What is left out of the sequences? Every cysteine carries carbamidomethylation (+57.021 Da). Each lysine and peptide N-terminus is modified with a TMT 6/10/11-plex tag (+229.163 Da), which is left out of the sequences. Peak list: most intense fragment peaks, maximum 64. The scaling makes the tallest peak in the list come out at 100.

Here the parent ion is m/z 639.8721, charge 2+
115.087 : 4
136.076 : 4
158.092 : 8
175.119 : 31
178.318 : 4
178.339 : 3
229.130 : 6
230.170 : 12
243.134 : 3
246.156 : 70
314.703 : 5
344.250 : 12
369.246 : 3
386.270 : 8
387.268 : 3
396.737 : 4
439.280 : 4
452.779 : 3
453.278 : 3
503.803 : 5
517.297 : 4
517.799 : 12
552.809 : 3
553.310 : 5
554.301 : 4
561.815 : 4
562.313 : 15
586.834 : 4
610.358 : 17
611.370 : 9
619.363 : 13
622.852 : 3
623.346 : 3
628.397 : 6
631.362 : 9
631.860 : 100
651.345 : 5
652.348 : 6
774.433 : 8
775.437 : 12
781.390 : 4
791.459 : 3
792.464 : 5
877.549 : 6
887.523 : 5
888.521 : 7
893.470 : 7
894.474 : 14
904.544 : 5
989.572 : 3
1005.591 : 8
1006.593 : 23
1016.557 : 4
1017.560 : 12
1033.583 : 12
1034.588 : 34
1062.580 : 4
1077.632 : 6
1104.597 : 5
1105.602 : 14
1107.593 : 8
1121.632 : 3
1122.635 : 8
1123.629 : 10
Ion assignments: y1 at 175.119; y2 at 246.156; y5 at 651.345; y7 at 893.470; b1 at 386.270; b3 at 628.397; b4 at 791.459; b5 at 904.544; b5²⁺ at 452.779; b6 at 1033.583; b6²⁺ at 517.297; y1-NH3 at 158.092; y2-NH3 at 229.130; b3-NH3 at 611.370; b4-NH3 at 774.433; b5-NH3 at 887.523; b6-NH3 at 1016.557; a6 at 1005.591; prec-NH3²⁺ at 631.362; immonium Y at 136.076; intact tag at 230.170
Proposed peptide: RIEYIEAR - 99%
Precursor mass error: +0.1 ppm | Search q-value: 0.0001 | Protein: Protein BRICK1 (BRK1, Q8WUW1) | Taxon: Homo sapiens | Neutral mass: 1277.730 Da

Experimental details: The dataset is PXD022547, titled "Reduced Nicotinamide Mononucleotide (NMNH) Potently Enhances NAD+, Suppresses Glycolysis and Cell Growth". The origin of the sample is Homo sapiens. Sample details: material: cultured cells. Enzyme used for proteolysis: trypsin. The measurements used Orbitrap Fusion Lumos as the mass spectrometer and HCD for fragmentation.